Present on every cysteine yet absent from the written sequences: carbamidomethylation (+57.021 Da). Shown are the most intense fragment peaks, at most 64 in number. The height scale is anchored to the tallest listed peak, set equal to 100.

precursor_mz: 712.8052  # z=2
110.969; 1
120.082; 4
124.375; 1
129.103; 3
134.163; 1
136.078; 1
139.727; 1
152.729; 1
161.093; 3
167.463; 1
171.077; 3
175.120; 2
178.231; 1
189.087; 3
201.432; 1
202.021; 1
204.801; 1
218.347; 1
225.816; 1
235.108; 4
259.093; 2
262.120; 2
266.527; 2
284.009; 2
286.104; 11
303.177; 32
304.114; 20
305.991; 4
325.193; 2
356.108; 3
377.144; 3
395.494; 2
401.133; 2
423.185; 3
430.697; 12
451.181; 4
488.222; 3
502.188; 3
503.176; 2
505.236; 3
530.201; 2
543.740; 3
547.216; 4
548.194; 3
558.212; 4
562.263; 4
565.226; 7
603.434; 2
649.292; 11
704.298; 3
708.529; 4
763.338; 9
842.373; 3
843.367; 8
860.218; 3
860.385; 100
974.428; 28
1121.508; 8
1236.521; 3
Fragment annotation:
* 120.08 = Imm-F
* 161.09 = a2
* 171.08 = b2-H2O
* 175.12 = y1
* 189.09 = b2
* 262.12 = internal FN
* 286.10 = b3-H2O
* 303.18 = y2
* 304.11 = b3
* 377.14 = internal DFN
* 423.19 = a4
* 430.70 = y8²⁺
* 451.18 = b4
* 505.24 = y4
* 547.22 = b5-H2O
* 548.19 = b5-NH3
* 558.21 = internal PNSGSD
* 562.26 = y5
* 565.23 = b5
* 649.29 = y6
* 704.30 = prec-NH3²⁺
* 763.34 = y7
* 842.37 = y8-H2O
* 843.37 = y8-NH3
* 860.39 = y8
* 974.43 = y9
* 1236.52 = y11
Leading candidate: TSDFNPNSGSDQR (near certain, 99%)
Mods: none
Elemental formula: C56H85N19O25
Mass error: -0.4 ppm
Intensity explained: 80%
Protein match: Ataxin-2 (ATXN2, Q99700)
Organism: Homo sapiens
Neutral mass: 1423.596 Da
Residues the ladder does not order: T1-S2, S10-D11

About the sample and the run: The sample derives from Homo sapiens. Ions fragmented via HCD.